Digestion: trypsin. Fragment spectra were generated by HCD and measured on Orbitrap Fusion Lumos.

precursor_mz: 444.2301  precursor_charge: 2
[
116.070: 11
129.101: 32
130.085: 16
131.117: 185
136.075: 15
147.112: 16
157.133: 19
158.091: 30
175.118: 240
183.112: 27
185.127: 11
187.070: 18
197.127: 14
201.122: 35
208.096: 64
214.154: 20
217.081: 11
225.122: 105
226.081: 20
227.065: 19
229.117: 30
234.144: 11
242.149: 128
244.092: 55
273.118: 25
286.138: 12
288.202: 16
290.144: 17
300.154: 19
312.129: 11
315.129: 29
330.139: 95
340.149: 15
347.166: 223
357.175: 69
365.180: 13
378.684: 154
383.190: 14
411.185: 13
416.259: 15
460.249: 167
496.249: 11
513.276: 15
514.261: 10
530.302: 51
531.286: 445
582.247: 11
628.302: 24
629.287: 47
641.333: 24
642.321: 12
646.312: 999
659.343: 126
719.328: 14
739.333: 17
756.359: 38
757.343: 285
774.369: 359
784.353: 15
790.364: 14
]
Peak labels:
| m/z | ion |
|---|---|
| 175.118 | y1 +R |
| 290.144 | y2 +D |
| 347.166 | y3 +G |
| 460.249 | y4 +L |
| 531.286 | y5 +A |
| 646.312 | y6 +D |
| 774.369 | y7 +Q |
| 242.149 | b2 +LQ |
| 357.175 | b3 +D |
| 158.091 | y1-17 |
| 273.118 | y2-17 |
| 330.139 | y3-17 |
| 513.276 | y5-18 |
| 514.261 | y5-17 |
| 628.302 | y6-18 |
| 629.287 | y6-17 |
| 756.359 | y7-18 |
| 757.343 | y7-17 |
| 378.684 | y7-18^2 |
| 225.122 | b2-17 |
| 340.149 | b3-17 |
| 411.185 | b4-17 |
| 214.154 | a2 |
| 157.133 | internal AL-28 |
| 185.127 | internal AL |
| 187.070 | internal DA |
| 244.092 | internal QD |
| 286.138 | internal LGD |
| 300.154 | internal DAL |
| 315.129 | internal QDA |
Matches:
* LQDALGDR (confidence 99%)
PTMs: none
Residues whose order the peaks leave open: none